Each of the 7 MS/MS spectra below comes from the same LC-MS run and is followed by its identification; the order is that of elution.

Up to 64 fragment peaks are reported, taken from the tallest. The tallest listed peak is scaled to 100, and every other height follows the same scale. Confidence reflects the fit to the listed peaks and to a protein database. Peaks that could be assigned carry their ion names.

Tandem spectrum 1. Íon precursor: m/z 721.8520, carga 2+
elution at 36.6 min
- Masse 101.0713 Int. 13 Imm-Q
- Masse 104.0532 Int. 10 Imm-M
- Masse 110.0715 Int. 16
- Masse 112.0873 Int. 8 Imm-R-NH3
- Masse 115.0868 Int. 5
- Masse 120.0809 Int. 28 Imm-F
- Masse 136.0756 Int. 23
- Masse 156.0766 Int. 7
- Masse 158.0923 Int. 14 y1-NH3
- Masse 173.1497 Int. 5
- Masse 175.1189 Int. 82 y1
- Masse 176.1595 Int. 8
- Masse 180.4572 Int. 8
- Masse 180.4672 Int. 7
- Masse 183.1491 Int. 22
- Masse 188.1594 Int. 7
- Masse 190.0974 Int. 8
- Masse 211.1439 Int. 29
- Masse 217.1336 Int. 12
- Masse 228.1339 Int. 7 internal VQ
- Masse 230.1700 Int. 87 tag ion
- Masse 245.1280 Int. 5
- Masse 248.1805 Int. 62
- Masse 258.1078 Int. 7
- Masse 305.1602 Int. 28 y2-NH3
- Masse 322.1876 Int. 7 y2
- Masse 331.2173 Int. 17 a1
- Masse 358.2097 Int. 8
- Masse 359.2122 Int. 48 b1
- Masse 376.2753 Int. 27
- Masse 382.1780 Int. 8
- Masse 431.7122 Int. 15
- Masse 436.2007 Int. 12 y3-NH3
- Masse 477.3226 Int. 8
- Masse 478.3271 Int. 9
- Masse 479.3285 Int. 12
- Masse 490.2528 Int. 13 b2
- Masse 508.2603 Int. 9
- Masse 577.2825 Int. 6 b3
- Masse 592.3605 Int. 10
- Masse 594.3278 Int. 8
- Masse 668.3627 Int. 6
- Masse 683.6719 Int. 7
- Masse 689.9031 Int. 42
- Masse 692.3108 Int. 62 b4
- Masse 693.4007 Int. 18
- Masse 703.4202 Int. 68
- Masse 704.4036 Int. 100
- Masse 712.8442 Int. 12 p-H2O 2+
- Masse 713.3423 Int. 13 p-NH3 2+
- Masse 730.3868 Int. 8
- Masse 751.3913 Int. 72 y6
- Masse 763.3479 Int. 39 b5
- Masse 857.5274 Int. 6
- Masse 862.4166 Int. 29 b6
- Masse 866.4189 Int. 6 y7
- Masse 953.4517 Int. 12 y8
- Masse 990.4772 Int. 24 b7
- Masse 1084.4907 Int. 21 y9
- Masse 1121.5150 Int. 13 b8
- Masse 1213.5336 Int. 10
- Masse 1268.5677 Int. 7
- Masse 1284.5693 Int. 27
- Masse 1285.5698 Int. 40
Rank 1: [TMT6plex]-EMSDAVQMFR (prob. 0.99)
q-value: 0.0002
Taxon: Oceanidesulfovibrio marinus
Observed mass: 1441.689 Da
Stretches of unproven order: none

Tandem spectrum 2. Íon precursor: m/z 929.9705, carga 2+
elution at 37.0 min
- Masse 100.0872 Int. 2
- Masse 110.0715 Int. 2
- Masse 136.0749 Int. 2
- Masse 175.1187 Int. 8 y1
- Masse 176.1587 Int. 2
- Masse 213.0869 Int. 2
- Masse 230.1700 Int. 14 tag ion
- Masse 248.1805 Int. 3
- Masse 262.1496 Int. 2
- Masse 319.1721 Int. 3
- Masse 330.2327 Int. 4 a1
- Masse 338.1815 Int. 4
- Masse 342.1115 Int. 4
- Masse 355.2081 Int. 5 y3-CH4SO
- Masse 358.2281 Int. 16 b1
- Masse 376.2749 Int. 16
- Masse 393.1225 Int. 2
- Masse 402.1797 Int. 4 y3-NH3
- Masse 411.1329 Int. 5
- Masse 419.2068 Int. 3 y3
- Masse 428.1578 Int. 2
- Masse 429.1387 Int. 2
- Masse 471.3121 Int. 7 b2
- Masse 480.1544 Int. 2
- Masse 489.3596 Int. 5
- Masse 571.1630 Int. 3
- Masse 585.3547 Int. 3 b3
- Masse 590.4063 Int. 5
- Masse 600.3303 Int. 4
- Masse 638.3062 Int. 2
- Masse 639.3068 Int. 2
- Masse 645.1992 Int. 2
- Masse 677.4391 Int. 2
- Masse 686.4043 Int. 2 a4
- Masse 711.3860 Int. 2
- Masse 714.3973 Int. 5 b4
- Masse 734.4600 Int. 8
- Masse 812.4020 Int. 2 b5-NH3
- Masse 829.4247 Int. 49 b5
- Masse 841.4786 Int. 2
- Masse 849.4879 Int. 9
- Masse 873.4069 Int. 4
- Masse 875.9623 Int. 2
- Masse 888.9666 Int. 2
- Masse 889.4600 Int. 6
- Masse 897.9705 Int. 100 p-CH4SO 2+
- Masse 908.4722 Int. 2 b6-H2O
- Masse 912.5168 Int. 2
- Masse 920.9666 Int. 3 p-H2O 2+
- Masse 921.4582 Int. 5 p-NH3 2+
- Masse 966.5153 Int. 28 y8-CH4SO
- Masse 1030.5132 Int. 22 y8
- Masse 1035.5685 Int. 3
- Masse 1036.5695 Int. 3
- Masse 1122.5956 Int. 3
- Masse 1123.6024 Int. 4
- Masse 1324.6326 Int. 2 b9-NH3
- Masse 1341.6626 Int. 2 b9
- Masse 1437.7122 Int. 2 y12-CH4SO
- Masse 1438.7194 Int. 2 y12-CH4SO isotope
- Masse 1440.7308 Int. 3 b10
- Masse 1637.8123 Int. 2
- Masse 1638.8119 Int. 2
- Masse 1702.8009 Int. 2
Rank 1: [TMT6plex]-QLNEDPWTQVPM[Oxidation]R (prob. 0.99)
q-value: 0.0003
Taxon: Oceanidesulfovibrio marinus
Observed mass: 1857.926 Da
Stretches of unproven order: P6-Q9, P11-M12

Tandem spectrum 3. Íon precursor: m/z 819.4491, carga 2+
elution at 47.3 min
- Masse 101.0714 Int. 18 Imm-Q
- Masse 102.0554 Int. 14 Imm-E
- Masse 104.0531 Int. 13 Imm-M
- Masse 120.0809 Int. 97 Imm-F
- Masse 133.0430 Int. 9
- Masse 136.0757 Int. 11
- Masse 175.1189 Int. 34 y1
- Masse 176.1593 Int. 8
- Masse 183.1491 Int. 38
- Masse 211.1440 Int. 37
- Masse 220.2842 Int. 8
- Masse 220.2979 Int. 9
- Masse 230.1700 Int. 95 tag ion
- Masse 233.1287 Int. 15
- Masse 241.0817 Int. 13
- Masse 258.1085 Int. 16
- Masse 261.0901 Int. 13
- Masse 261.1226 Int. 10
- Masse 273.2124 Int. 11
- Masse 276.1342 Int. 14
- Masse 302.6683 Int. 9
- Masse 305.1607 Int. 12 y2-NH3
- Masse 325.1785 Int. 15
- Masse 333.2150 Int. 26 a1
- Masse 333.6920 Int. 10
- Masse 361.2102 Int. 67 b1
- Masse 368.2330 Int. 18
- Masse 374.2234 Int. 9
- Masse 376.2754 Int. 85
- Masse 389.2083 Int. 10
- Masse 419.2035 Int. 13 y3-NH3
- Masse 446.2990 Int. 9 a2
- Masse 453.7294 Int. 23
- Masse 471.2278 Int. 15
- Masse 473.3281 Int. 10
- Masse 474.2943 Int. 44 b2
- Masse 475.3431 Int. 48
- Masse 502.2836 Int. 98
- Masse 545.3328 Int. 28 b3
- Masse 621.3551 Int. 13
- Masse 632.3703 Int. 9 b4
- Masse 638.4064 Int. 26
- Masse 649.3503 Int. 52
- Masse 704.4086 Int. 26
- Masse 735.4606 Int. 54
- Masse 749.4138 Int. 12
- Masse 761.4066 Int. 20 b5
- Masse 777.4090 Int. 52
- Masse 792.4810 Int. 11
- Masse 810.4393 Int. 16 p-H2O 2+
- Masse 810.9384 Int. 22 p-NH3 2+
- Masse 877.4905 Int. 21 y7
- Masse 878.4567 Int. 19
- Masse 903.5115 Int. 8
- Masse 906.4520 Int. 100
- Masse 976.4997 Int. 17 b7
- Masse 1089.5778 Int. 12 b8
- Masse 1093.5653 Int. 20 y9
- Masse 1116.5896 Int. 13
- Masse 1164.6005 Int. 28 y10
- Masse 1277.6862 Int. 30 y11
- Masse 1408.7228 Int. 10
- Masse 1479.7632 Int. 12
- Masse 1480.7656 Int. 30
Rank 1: [TMT6plex]-MLASESQLLNFR (prob. 0.99)
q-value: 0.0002
Taxon: Oceanidesulfovibrio marinus
Observed mass: 1636.884 Da
Stretches of unproven order: S6-Q7, L9-F11

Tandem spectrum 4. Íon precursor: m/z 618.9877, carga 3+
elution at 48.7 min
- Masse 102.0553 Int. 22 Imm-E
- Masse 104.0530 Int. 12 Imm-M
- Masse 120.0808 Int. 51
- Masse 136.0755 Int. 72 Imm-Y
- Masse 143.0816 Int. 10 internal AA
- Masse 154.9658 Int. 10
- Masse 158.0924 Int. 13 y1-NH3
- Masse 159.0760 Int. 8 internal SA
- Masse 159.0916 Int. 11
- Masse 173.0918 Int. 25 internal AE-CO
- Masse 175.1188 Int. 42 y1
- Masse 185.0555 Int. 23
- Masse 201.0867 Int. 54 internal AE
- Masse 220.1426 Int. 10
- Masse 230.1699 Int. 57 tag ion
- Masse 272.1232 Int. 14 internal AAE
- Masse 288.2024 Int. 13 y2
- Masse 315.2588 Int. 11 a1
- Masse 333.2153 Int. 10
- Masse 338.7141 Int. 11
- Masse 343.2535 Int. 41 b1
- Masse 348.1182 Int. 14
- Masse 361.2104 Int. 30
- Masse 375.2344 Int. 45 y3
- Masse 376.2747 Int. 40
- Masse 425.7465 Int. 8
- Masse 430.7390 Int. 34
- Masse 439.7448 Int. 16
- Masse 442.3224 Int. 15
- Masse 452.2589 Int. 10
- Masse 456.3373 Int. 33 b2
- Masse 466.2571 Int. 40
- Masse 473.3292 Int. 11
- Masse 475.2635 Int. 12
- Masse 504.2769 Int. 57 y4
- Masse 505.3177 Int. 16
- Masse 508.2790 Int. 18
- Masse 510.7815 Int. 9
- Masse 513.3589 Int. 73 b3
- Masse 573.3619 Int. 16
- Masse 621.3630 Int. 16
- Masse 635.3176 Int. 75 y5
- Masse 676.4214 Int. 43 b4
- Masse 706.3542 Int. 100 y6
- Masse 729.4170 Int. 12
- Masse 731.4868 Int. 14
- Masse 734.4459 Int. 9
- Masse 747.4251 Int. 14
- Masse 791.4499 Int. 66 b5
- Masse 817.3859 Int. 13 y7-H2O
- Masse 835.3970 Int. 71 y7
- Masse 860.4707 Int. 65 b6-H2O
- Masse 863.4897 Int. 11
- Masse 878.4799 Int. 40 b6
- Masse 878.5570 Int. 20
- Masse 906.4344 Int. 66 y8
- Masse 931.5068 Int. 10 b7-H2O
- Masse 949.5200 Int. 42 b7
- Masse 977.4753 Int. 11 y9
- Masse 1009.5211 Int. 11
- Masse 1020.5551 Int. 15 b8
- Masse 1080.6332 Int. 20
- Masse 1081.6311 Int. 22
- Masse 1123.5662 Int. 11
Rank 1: [TMT6plex]-ILGYDSAAEAMESLR (prob. 0.99)
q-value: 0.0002
Taxon: Oceanidesulfovibrio marinus
Observed mass: 1853.941 Da
Stretches of unproven order: none

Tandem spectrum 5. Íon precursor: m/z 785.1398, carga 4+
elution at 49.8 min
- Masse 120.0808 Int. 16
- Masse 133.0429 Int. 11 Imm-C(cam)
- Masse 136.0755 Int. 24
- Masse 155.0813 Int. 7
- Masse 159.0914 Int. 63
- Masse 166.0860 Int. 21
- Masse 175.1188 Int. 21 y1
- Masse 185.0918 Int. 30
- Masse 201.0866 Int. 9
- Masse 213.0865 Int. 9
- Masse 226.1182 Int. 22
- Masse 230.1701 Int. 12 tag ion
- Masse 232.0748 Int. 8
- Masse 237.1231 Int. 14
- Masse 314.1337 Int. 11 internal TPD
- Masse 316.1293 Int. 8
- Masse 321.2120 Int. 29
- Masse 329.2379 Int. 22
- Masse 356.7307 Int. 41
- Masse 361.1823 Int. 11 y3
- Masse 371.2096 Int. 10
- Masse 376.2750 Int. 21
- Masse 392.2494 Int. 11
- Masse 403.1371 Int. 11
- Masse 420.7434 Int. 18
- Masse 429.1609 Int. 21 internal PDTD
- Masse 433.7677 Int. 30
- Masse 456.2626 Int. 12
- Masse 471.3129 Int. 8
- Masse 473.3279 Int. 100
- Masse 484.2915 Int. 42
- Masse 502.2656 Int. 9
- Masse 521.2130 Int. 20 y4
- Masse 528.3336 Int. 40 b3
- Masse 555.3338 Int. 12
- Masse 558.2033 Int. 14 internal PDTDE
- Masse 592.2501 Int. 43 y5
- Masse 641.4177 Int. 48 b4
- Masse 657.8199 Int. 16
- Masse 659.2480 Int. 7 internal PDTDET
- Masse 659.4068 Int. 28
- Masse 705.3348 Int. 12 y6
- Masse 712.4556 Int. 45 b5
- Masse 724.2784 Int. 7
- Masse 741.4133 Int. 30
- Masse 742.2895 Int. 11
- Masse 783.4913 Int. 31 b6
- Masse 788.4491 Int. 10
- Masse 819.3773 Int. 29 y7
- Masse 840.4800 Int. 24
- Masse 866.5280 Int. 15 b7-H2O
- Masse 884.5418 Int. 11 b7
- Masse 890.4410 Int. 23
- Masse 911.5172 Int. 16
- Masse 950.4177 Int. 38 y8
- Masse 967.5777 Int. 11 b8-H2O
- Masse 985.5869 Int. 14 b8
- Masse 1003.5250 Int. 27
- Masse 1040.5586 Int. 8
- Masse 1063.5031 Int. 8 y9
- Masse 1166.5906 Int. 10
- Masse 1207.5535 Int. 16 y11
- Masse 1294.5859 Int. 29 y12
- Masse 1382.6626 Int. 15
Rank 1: [TMT6plex]-ANLLAATTPDTDETTVSGSIMNIAC[Carbamidomethyl]GER (prob. 0.99)
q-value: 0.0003
Taxon: Oceanidesulfovibrio marinus
Observed mass: 3136.530 Da
Stretches of unproven order: A1-L3, P9-V16, G18-S19, G26-E27

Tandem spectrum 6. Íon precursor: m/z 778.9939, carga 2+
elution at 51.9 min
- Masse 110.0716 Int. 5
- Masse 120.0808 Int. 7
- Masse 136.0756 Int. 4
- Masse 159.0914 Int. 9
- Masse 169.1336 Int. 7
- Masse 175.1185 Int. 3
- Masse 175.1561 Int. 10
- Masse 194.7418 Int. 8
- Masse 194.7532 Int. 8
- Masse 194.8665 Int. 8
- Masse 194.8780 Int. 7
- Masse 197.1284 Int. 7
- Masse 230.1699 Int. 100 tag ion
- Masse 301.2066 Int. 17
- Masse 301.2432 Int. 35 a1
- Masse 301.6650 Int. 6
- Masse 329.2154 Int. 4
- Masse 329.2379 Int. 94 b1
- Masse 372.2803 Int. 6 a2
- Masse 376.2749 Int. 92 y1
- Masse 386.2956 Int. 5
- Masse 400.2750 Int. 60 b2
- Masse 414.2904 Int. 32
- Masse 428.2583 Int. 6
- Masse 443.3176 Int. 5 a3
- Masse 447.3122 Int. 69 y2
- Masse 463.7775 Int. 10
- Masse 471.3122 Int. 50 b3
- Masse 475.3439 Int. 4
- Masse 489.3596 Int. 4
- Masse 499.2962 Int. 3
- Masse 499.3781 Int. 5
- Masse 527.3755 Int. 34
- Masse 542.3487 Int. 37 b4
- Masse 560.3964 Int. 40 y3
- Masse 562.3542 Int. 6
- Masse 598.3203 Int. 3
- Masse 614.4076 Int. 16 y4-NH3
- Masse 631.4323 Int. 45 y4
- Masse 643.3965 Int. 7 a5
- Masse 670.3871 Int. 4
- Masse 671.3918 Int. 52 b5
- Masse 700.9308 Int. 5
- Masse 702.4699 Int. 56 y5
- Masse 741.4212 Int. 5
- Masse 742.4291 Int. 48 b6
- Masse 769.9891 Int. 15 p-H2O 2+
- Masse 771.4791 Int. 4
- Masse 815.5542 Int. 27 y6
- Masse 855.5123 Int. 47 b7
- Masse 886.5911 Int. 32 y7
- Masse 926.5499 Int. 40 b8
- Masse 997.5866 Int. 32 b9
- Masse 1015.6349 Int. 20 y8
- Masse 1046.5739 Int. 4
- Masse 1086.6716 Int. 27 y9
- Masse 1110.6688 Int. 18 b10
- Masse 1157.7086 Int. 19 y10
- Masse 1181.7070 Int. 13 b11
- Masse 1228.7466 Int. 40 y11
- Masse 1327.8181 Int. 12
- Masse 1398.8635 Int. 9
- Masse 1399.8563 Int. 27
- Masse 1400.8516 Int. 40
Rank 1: [TMT6plex]-VAAAEALAALAK[TMT6plex] (prob. 0.99)
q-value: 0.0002
Taxon: Oceanidesulfovibrio marinus
Observed mass: 1555.973 Da
Stretches of unproven order: none

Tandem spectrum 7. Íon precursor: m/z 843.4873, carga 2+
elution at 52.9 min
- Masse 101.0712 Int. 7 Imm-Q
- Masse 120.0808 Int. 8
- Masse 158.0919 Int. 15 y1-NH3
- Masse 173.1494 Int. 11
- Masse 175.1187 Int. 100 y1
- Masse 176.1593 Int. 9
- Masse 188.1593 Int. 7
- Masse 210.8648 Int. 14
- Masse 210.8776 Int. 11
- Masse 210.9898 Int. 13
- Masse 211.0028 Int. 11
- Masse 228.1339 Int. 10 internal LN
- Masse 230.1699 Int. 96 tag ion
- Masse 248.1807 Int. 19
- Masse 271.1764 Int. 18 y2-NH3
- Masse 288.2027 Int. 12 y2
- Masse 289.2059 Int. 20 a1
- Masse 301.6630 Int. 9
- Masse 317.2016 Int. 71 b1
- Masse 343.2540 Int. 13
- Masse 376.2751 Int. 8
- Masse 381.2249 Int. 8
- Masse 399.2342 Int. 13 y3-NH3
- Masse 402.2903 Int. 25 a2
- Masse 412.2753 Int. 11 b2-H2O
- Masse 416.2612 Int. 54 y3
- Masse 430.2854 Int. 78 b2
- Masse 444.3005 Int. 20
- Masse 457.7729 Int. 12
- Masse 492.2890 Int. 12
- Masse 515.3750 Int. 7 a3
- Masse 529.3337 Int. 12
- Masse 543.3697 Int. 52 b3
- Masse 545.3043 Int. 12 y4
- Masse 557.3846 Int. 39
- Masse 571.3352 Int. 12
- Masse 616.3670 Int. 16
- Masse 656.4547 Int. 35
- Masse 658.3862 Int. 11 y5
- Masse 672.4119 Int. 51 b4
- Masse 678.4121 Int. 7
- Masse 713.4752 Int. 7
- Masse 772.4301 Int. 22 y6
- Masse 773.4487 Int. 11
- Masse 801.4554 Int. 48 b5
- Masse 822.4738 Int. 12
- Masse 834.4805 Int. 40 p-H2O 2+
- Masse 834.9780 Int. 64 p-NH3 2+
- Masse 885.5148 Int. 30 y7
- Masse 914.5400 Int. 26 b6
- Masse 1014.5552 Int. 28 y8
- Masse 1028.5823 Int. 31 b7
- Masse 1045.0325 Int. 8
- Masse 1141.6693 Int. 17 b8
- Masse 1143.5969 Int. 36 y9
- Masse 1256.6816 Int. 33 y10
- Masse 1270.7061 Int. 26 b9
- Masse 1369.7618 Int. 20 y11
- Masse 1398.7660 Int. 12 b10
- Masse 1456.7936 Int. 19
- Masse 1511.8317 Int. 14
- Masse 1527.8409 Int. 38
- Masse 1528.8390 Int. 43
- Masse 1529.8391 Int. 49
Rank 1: [TMT6plex]-SLLEELNLEQLR (prob. 0.99)
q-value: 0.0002
Taxon: Oceanidesulfovibrio marinus
Observed mass: 1684.960 Da
Stretches of unproven order: none

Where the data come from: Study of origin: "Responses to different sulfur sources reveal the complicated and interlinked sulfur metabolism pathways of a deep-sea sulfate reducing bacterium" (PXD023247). Sample origin: Oceanidesulfovibrio marinus. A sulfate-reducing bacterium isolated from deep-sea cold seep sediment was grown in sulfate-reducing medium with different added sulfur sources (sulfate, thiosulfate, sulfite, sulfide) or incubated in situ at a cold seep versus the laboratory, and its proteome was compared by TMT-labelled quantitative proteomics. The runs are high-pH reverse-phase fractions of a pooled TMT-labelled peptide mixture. Experimental condition: run type: fraction series; strain: CS1; material: cells. The protease used was trypsin. The instrument in this experiment was Q Exactive Plus; ions were fragmented by HCD.